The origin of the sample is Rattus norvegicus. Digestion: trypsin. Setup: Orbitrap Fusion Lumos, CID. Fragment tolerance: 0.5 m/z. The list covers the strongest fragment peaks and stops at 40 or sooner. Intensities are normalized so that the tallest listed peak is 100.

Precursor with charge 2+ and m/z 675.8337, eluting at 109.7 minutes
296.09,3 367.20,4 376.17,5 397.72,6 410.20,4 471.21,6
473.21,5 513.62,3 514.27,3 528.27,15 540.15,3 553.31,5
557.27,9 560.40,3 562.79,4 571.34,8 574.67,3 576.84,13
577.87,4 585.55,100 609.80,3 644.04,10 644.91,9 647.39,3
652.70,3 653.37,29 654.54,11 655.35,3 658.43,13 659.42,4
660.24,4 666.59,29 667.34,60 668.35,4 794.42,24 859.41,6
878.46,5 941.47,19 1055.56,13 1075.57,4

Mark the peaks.
mz,ion
296.09,y2
367.20,b1
410.20,y3
528.27,b7(2+)
540.15,y4-17
553.31,b3
557.27,y4
585.55,b8(2+)
794.42,b5
941.47,b6
1055.56,b7

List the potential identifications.
[+229.1629]-HGEIQFNNY
Confidence: 0.99

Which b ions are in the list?
b1, b3, b5, b6, b7 and b8.